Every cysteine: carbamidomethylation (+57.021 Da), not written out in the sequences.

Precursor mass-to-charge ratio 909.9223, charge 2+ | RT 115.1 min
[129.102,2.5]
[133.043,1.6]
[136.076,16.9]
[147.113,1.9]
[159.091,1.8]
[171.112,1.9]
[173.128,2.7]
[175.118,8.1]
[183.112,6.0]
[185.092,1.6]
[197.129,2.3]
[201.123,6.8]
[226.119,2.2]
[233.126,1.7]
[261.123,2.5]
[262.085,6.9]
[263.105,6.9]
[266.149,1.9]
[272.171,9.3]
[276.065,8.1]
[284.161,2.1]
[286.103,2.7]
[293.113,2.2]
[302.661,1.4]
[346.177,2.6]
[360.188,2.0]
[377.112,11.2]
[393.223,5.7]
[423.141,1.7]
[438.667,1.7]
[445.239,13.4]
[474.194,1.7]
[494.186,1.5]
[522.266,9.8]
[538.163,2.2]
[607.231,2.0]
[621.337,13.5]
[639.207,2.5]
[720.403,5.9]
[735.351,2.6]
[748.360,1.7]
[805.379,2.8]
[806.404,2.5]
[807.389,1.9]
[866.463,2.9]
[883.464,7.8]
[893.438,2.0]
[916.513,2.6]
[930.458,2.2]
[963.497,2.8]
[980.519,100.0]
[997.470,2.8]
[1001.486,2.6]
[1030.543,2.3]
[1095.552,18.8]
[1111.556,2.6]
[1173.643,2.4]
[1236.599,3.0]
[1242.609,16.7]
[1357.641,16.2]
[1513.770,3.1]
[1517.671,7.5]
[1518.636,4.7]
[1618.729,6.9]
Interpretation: VTTCDFDPYVVEFAR
Confidence in the match: very strong
PTMs: only the fixed ones
Elemental formula: C82H119N19O26S
Matched intensity: 73%
Bonds covered: 12 of 14
Protein match: E2.1.1.104 (MEDL_60629, A0A8S3UTP6)
Location: 46-60
Measured neutral mass: 1817.830 Da
Ion assignments: immonium C(cam) at 133.043 | immonium Y at 136.076 | a(2) at 173.128 | y(1) at 175.118 | b(2)-H2O at 183.112 | b(2) at 201.123 | internal PY-CO at 233.126 | internal PY at 261.123 | internal TC at 262.085 | internal CD at 276.065 | b(3)-H2O at 284.161 | internal PYV at 360.188 | internal TCD at 377.112 | y(3) at 393.223 | y(4) at 522.266 | internal CDFD at 538.163 | y(5) at 621.337 | y(6) at 720.403 | y(7) at 883.464 | y(8)-NH3 at 963.497 | y(8) at 980.519 | y(9) at 1095.552 | y(10) at 1242.609 | y(11) at 1357.641 | y(12) at 1517.671 | y(13) at 1618.729

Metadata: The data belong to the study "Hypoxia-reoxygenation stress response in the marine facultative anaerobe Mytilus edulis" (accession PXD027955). The specimen is from Mytilus edulis. Experimental condition: material: digestive gland mitochondria; extract: phosphoprotein enrichment; treatment: hypoxia-reoxygenation (10 min anoxia, 15 min reoxygenation). Digest: trypsin. Measurements were performed with Q Exactive as the instrument.